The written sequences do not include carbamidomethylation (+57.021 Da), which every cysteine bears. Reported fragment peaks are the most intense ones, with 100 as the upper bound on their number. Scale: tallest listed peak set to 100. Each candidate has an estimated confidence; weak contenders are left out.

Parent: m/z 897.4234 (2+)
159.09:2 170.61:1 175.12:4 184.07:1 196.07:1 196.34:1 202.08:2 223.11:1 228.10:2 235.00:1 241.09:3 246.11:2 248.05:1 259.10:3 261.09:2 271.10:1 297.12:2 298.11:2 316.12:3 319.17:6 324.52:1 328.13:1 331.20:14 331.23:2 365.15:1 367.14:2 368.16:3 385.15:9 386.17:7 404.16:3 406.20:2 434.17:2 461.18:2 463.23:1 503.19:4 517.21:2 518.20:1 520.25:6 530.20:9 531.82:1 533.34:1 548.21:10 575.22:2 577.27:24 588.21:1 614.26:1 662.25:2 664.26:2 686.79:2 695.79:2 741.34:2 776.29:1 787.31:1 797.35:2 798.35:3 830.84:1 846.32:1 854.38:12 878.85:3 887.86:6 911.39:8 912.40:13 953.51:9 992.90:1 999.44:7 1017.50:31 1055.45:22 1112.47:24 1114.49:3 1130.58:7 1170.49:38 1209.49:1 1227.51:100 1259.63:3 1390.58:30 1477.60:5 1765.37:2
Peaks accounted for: {"y3": 331.23, "y9": 1017.50, "y10": 1130.58, "y11": 1259.63, "b3": 246.11, "b7": 664.26, "y9-CH4SO": 953.51, "b3-H2O": 228.10, "b5-H2O": 386.17, "b6-H2O": 517.21}
Peptide call: SASSAMELPNEM(+15.99)AQALK (strong)
Calculated monoisotopic mass: 1792.8335 Da
Error: -0.7 ppm
Intensity explained: 13%
Bonds covered: 5 of 16
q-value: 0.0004
From protein: Acetyl-CoA carboxylase (pod-2, H2L0M0)
Measured neutral mass: 1792.832 Da

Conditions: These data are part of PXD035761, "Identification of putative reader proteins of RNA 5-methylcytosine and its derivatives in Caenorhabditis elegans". The biological source of the sample is Caenorhabditis elegans. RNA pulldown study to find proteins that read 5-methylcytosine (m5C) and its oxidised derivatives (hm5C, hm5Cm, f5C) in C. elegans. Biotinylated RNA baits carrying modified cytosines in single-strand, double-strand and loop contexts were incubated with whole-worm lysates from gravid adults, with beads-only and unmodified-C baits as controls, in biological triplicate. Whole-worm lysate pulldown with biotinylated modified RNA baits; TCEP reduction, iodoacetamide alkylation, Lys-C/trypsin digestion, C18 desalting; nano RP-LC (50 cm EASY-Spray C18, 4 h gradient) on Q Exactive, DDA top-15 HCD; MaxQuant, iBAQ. Experimental condition: material: whole worm lysate, RNA bait pulldown; time: gravid adult; medium: NGM plates with E. coli HB101. Protease used: trypsin. Mass spectrometer: Q Exactive. Charge deconvolution was applied to those fragments whose charge was readable.